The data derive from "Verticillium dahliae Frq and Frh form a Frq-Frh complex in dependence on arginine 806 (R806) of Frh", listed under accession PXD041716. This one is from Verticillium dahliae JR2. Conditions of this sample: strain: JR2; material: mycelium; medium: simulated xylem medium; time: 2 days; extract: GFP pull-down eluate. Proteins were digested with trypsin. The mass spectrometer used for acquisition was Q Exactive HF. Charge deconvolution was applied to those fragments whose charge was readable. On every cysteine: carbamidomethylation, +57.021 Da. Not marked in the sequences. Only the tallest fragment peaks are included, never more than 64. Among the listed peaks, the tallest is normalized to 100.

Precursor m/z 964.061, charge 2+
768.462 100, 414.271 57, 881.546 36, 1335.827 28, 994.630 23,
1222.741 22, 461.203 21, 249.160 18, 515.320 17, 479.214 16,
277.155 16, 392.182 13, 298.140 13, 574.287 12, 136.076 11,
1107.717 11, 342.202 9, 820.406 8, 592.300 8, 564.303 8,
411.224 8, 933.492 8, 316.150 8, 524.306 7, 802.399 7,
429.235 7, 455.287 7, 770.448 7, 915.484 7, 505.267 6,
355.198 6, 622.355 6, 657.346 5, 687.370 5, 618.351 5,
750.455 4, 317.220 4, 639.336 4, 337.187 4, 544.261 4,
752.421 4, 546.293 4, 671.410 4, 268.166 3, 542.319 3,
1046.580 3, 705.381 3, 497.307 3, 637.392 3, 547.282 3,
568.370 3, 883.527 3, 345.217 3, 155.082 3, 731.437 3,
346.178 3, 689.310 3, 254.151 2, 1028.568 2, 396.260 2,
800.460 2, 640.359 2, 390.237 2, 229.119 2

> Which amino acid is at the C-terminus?
Residue: lysine (K).

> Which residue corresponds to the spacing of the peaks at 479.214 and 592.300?
Observed 113.086, residue mass 113.084, matched to leucine or isoleucine (L/I).

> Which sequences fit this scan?
YIDSIIDLLLPGVTPGIK
Certainty: very high

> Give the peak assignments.
y3 = 317.22; y4 = 414.27; y5 = 515.32; y7 = 671.41; y8 = 768.46; y9 = 881.55; y10 = 994.63; y11 = 1107.72; y12 = 1222.74; y13 = 1335.83; b2 = 277.16; b3 = 392.18; b4 = 479.21; b5 = 592.30; b6 = 705.38; b7 = 820.41; b8 = 933.49; b9 = 1046.58; y4-H2O = 396.26; y5-H2O = 497.31; y8-H2O = 750.46; b4-H2O = 461.20; b5-H2O = 574.29; b6-H2O = 687.37; b7-H2O = 802.40; b8-H2O = 915.48; b9-H2O = 1028.57; a2 = 249.16; a5 = 564.30; int(PG) = 155.08; int(ID) = 229.12; int(PGV) = 254.15; int(LPG) = 268.17; int(IDS-H2O) = 298.14; int(IDS) = 316.15; int(IID) = 342.20; int(PGVT) = 355.20; int(IDSI) = 429.24; int(IIDL) = 455.29; imm(Y) = 136.08